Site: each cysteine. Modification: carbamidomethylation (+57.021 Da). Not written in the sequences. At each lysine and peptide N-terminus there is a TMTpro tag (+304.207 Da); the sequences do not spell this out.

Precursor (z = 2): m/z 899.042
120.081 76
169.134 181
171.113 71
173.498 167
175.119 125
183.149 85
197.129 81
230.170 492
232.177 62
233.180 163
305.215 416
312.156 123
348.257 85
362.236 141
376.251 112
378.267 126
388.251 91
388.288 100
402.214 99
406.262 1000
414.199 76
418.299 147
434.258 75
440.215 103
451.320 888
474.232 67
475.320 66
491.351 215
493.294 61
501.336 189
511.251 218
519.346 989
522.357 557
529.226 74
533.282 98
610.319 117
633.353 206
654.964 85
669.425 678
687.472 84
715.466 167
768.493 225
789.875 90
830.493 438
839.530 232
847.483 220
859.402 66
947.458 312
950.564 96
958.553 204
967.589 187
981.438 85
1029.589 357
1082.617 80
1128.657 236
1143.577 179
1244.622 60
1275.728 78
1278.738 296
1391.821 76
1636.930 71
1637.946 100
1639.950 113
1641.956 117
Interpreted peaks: imm(F) = 120.081, int(PV-CO) = 169.134, int(AV) = 171.113, int(PV) = 197.129, intact tag = 305.215, int(PVD) = 312.156, a1 = 378.267, b1 = 406.262, int(VDQA) = 414.199, int(PVDQ) = 440.215, y1 = 451.320, a2 = 491.351, b2-H2O = 501.336, int(PVDQA) = 511.251, b2 = 519.346, y2 = 522.357, int(PVDQAV) = 610.319, y3 = 669.425, a4 = 687.472, b4 = 715.466, y4 = 768.493, b5 = 830.493, y5 = 839.530, y6-NH3 = 950.564, b6 = 958.553, y6 = 967.589, b7 = 1029.589, y7 = 1082.617, b8 = 1128.657, b9 = 1275.728, y9 = 1278.738, y10 = 1391.821
Rank 1: TLPVDQAVFAK (prob. 99%)
Modifications: only the fixed ones
Bond coverage: 9 of 10
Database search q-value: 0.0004
Observed mass: 1796.069 Da
Residues the ladder does not order: P3-V4

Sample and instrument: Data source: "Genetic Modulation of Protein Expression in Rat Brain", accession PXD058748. Material from Rattus norvegicus was analysed. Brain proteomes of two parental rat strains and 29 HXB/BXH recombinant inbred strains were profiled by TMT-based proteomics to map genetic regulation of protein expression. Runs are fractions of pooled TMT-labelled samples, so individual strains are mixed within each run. Recorded for this sample: material: whole brain. Protease used: trypsin. Spectra were recorded on Orbitrap Fusion using HCD fragmentation.